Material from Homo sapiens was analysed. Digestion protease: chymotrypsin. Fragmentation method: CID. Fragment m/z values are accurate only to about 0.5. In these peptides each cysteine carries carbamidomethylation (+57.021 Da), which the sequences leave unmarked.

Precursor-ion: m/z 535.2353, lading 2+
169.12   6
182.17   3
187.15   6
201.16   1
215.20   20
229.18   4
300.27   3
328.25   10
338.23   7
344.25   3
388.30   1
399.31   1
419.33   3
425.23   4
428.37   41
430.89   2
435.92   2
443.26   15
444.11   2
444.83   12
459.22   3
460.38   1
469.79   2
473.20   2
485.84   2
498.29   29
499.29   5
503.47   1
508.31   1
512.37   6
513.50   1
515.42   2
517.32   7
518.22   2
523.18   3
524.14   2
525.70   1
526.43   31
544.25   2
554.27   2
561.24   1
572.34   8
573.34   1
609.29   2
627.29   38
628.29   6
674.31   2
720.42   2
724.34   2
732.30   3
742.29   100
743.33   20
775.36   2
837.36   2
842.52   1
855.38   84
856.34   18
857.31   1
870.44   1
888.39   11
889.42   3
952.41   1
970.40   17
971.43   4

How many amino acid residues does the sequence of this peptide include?
A total of 8 residues.

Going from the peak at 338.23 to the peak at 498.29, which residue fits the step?
The gap amounts to 160.06; the matching residue is cysteine (C) with carbamidomethylation at residue mass 160.03.

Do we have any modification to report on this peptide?
No modifications to list.

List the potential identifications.
1. VDIDECRY - secure, 99%

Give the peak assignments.
742.29 -> y5, 855.38 -> y6, 428.37 -> y6(2+), 627.29 -> y4, 526.43 -> prec-18(2+), 498.29 -> y3, 743.33 -> y5 iso1, 215.20 -> b2, 856.34 -> y6 iso1, 970.40 -> y7, 443.26 -> b4, 444.83 -> b7(2+), 888.39 -> b7, 328.25 -> b3, 572.34 -> b5, 338.23 -> y2, 628.29 -> y4 iso1, 187.15 -> a2, 499.29 -> y3 iso1, 971.43 -> y7 iso1, 425.23 -> b4-18, 300.27 -> a3, 732.30 -> b6, 182.17 -> y1, 889.42 -> b7 iso1, 485.84 -> y7(2+), 724.34 -> y5-18, 554.27 -> b5-18, 837.36 -> y6-18, 444.11 -> b4 iso1, 609.29 -> y4-18, 573.34 -> b5 iso1

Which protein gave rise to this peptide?
EGF-containing fibulin-like extracellular matrix protein 2 (EFEMP2, O95967), residues 163 to 170.